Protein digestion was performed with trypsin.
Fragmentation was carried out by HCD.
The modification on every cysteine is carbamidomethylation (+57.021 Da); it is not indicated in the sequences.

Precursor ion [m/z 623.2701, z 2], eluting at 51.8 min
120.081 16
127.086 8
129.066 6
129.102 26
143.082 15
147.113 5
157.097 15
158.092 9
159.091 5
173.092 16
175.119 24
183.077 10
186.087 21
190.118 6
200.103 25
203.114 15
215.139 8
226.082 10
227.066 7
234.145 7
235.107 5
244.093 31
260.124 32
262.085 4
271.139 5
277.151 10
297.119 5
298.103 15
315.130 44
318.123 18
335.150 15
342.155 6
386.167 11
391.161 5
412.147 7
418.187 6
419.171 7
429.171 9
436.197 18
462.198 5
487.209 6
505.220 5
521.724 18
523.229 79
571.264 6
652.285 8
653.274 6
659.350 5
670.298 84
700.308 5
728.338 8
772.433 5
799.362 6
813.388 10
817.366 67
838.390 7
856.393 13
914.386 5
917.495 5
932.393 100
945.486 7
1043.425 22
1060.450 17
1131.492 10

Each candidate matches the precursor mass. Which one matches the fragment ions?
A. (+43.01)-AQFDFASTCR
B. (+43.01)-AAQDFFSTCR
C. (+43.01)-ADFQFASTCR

(+43.01)-AAQDFFSTCR, labeled B. The b and y ion matches total 6 for A, 11 for B and 6 for C.

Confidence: very high, 99%
Peaks accounted for: 120.081: F immonium, 158.092: a2, 175.119: y1, 186.087: b2, 200.103: internal AQ, 235.107: internal FS, 244.093: internal QD, 262.085: internal TC, 297.119: b3-NH3, 315.130: internal AQD, 318.123: y2-NH3, 335.150: y2, 391.161: internal QDF, 412.147: b4-NH3, 418.187: y3-H2O, 419.171: y3-NH3, 429.171: b4, 436.197: y3, 462.198: internal AQDF, 505.220: y4-H2O, 521.724: y8-H2O^2+, 523.229: y4, 652.285: y5-H2O, 653.274: y5-NH3, 670.298: y5, 799.362: y6-H2O, 817.366: y6, 914.386: y7-H2O, 932.393: y7, 1043.425: y8-NH3, 1060.450: y8, 1131.492: y9